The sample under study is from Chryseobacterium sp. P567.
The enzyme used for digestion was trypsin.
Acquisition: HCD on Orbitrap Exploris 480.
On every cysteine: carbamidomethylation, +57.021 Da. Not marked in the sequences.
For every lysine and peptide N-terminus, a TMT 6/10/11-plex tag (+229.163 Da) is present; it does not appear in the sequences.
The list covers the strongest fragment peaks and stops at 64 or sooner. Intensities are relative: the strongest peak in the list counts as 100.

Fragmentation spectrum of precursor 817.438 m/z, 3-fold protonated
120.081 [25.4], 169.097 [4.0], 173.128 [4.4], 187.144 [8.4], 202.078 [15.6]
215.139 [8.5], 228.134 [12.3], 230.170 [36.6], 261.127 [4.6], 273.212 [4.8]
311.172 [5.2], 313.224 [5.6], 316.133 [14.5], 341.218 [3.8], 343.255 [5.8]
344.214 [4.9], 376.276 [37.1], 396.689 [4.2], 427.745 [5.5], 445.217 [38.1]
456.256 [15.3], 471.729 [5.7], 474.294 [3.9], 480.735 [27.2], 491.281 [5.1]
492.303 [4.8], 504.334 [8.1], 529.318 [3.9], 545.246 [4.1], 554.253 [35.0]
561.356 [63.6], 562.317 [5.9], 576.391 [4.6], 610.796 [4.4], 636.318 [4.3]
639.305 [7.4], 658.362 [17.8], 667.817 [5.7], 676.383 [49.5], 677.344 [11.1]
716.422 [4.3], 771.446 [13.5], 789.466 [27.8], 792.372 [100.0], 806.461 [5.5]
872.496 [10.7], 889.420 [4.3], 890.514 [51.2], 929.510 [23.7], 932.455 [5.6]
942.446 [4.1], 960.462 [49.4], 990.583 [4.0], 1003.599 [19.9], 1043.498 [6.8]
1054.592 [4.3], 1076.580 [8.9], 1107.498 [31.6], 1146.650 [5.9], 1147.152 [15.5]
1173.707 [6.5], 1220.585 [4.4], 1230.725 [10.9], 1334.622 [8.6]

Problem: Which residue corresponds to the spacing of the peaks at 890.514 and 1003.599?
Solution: The match is leucine or isoleucine (L/I): gap 113.085, residue mass 113.084.

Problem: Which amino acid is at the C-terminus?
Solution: K, lysine.

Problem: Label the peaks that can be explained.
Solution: 376.276 y1; 504.334 y2; 561.356 y3; 676.383 y4; 789.466 y5; 890.514 y6; 1003.599 y7; 1173.707 y9; 1230.725 y10; 344.214 b1; 491.281 b2; 562.317 b3; 677.344 b4; 792.372 b5; 889.420 b6; 960.462 b7; 1107.498 b8; 1220.585 b9; 1334.622 b11; 872.496 y6-H2O; 942.446 b7-H2O; 1043.498 b8-CH4SO; 169.097 PA internal; 187.144 IT-CO internal; 215.139 IT internal; 228.134 IGG internal; 261.127 M(ox)I internal; 316.133 PAM(ox) internal; 341.218 IGGL internal; 120.081 immonium F; 230.170 tag ion

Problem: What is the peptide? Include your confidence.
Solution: {"NFADDPAM(ox)IGGLITLDGQK": "almost certain, 99%"}